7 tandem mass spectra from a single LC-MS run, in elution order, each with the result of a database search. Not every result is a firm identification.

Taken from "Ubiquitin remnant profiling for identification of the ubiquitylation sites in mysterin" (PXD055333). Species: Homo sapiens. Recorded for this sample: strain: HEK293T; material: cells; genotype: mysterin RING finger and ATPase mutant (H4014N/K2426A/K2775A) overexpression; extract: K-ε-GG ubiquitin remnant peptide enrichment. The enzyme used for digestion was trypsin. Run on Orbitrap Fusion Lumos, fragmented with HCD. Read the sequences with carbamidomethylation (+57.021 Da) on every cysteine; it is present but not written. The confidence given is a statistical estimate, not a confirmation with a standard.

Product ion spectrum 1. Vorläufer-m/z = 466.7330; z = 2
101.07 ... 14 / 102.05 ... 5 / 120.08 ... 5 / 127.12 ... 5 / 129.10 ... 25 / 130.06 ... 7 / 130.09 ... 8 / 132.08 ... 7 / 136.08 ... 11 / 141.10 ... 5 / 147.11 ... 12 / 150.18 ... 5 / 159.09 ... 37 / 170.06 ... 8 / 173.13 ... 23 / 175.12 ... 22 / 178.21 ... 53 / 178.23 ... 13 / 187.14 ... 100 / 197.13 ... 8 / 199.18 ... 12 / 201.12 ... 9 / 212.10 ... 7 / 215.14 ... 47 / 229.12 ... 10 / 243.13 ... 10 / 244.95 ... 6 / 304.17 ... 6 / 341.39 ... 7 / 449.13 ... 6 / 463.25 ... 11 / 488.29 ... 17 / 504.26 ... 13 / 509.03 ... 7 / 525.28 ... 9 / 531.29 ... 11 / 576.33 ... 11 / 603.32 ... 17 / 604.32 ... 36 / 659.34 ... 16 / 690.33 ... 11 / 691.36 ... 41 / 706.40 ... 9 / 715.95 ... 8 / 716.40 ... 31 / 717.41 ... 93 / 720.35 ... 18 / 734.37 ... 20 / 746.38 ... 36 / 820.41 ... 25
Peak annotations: y1 +R (175.12); y2 +E (304.17); y4 +QV (531.29); y5 +Q (659.34); y6 +S (746.38); imm Q (101.07); imm E (102.05); imm W (159.09)
Peptide matches:
  WSQQVER [85%]
Modified residues: none
Elemental formula: C40H61N13O13
Mass error: +0.3 ppm
Backbone bonds with an ion: 5 of 6
Protein match: Transmembrane protein 41B (TMEM41B, Q5BJD5)

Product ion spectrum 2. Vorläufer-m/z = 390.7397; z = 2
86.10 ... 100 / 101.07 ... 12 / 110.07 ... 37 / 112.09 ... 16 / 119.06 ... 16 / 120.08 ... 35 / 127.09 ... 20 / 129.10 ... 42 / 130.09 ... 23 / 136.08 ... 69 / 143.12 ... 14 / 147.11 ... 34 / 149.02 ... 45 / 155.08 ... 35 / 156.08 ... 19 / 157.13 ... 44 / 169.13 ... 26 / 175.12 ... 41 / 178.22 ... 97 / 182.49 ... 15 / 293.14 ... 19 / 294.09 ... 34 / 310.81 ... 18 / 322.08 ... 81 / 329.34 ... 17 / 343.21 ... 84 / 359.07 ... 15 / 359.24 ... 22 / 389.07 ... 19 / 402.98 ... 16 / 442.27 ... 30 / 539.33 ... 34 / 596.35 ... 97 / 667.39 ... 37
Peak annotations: y1 +R (175.12); y3 +PA (343.21); y4 +V (442.27); y5 +P (539.33); y6 +G (596.35); y7 +A (667.39); a2 (157.13); imm L/I (86.10); imm R-NH3 (112.09)
Peptide matches:
  LAGPVPAR [98%]
Modified residues: none
Elemental formula: C35H61N11O9
Mass error: -0.7 ppm
Backbone bonds with an ion: 6 of 7
Protein match: Dynein axonemal assembly factor 5 (DNAAF5, Q86Y56)

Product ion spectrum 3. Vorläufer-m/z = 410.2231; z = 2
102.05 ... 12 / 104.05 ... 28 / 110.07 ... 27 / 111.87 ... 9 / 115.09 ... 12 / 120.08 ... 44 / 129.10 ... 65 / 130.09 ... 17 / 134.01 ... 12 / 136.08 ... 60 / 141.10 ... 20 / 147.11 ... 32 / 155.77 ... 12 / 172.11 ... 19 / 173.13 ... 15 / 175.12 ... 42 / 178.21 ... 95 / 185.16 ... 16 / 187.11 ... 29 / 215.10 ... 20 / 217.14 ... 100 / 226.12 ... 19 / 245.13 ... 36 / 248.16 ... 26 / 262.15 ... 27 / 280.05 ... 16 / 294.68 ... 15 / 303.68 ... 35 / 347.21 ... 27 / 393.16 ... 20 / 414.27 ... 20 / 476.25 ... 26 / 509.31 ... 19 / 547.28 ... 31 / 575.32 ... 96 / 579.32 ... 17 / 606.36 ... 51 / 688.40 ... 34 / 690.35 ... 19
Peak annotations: y1 +R (175.12); y3 +AT (347.21); y4 +E (476.25); y5 +V (575.32); y6 +L (688.40); b2 +ML (245.13); a2 (217.14); imm E (102.05); imm M (104.05)
Peptide matches:
  MLVEATR [90%]
Modified residues: none
Elemental formula: C34H62N10O11S
Mass error: -0.5 ppm
Backbone bonds with an ion: 5 of 6
Protein match: Telomeric repeat-binding factor 2-interacting protein 1 (TERF2IP, Q9NYB0)

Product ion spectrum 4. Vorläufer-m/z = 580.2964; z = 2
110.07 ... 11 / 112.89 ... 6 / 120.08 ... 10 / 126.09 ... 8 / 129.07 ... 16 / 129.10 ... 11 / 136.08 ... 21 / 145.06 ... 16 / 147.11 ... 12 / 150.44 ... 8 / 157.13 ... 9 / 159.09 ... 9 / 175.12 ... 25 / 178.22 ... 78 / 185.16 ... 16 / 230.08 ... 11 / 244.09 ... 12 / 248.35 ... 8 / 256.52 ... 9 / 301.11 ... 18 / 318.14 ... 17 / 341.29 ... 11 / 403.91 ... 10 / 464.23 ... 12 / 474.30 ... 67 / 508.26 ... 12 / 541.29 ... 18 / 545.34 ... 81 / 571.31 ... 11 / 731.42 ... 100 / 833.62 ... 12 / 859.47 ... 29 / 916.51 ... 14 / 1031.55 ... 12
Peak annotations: no assignments
Peptide matches: no confident match

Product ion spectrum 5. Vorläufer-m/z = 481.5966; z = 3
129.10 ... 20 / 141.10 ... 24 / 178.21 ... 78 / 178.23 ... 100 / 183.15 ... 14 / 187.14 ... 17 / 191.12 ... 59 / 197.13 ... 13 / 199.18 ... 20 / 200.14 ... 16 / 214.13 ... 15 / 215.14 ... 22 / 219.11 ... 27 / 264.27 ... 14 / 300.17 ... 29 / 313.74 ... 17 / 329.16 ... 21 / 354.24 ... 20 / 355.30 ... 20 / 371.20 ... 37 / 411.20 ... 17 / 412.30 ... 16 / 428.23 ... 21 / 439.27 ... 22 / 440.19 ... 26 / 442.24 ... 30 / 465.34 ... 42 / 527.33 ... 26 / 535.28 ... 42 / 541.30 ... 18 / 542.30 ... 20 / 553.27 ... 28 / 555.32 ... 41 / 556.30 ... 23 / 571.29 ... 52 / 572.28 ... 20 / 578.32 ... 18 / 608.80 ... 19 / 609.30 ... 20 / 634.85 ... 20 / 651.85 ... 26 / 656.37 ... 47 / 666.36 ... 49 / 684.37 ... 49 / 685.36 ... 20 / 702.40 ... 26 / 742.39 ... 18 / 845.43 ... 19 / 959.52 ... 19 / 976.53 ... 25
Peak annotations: no assignments
Peptide matches: unassigned

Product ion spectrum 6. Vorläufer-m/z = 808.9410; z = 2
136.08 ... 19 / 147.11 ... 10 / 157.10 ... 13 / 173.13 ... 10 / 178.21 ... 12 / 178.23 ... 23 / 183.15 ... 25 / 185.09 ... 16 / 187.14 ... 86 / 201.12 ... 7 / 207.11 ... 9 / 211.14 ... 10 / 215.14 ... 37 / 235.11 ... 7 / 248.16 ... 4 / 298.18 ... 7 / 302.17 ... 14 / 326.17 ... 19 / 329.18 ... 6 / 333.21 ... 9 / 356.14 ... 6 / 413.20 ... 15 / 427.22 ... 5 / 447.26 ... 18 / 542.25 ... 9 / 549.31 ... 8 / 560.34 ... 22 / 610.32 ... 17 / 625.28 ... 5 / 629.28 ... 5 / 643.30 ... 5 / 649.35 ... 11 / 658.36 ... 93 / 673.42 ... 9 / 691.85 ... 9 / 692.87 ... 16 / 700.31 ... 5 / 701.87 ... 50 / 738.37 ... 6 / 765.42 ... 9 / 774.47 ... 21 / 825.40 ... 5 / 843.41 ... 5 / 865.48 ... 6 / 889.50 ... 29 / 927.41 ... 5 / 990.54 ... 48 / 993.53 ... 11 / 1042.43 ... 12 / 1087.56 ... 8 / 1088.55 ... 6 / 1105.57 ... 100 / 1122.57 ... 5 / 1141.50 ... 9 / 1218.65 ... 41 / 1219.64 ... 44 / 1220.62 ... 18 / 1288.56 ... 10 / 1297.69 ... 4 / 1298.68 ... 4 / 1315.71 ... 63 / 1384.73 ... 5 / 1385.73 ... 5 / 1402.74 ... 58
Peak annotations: no assignments
Peptide matches: not identified

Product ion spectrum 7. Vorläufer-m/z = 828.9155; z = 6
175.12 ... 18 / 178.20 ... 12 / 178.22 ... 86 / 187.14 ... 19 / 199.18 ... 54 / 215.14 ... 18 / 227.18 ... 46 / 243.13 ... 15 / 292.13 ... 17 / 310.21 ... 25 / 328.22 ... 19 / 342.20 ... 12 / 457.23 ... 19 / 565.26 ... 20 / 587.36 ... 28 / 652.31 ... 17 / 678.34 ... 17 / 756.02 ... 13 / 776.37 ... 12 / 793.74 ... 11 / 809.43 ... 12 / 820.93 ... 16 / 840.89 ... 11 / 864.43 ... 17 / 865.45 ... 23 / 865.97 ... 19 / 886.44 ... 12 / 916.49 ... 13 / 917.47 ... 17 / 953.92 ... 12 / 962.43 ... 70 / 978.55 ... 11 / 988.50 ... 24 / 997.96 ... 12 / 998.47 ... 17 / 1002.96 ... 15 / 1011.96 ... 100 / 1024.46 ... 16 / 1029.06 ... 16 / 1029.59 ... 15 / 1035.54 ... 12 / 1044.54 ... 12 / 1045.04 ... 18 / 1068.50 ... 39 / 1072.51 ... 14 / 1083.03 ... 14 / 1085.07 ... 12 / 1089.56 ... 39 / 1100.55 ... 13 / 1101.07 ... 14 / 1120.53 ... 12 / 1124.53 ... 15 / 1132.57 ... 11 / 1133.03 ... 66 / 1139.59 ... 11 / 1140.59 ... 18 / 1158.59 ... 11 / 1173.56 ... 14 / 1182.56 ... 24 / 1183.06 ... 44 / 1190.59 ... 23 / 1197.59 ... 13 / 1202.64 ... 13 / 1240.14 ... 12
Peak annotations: no assignments
Peptide matches: no peptide assigned